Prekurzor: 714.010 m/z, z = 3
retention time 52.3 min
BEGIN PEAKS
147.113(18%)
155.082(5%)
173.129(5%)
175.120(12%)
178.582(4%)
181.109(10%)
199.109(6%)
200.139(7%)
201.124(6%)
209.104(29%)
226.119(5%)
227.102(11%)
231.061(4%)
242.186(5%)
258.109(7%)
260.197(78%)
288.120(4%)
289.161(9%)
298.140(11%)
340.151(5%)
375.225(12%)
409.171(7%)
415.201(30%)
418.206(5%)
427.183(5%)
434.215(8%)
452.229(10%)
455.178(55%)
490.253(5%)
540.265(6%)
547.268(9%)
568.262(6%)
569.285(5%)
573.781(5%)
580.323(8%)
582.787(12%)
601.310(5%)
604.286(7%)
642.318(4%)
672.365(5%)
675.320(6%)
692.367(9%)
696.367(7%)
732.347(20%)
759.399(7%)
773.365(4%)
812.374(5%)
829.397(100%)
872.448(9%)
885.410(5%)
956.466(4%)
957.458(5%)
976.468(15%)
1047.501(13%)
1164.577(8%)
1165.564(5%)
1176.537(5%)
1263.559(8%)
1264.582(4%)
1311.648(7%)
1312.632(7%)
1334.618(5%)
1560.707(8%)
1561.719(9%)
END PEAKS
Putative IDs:
1. HAGSVKPEASEAFPGAWENR (confidence 99%)
Modified residues: none
Formula: C94H138N28O30
Monoisotopic mass: 2139.0134 Da
Backbone bonds with an ion: 14 of 19
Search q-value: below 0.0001
Species: Homo sapiens
Order not shown by the fragments: H1-A2, G3-V5, P7-E8, A9-S10
Identified fragments: y1 175.120, y2 289.161, y3 418.206, y4 604.286, y5 675.320, y6 732.347, y7 829.397, y7^2 415.201, y8 976.468, y9 1047.501, y10 1176.537, y12 1334.618, y14 1560.707, b2 209.104, b5 452.229, b6 580.323, b11^2 547.268, b12 1164.577, b12^2 582.787, b13 1311.648, y7-NH3 812.374, y18-H2O^2 957.458, b5-H2O 434.215, b12-H2O^2 573.781, a2 181.109, int(PG) 155.082, int(PE-CO) 199.109, int(PGA) 226.119, int(PE) 227.102, int(EAS) 288.120, int(PEA) 298.140, y14 M+1 1561.719

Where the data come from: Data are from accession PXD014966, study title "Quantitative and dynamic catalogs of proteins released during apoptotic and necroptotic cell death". Taxonomy: Homo sapiens. Sample conditions: time: 7 h; method: label-free. Digestion: trypsin. Fragmentation = HCD.